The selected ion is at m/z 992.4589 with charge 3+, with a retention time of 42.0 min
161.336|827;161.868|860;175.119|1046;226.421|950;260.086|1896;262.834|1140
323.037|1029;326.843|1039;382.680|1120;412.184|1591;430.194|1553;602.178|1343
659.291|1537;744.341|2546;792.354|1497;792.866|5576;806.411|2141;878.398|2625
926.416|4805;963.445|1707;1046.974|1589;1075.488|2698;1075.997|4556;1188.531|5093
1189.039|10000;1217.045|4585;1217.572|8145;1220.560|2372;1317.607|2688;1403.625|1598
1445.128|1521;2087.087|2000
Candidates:
1. GLSGDLGPEGPSGPP(+15.99)GPP(+15.99)GPP(+15.99)GSGGGQSHQHR - 35%
Precursor neutral mass: 2974.355 Da
Annotation: 175.119: y1; 260.086: internal SGD; 412.184: b5-H2O; 430.194: b5; 744.341: y15++; 792.866: y16++; 926.416: y19++; 963.445: y9; 1046.974: y22++; 1075.488: y23++; 1075.997: y23++ M+1; 1188.531: y25++; 1189.039: y25++ M+1; 1217.045: y26++; 1220.560: y12; 1317.607: y13

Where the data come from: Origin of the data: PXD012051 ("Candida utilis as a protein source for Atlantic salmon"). The sample was taken from Salmo salar. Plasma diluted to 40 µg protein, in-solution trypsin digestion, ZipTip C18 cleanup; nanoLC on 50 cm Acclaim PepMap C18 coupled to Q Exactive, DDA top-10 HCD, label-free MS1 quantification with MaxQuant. Sample details: material: blood plasma. Proteins were proteolysed with trypsin. The measurements were made on Q Exactive.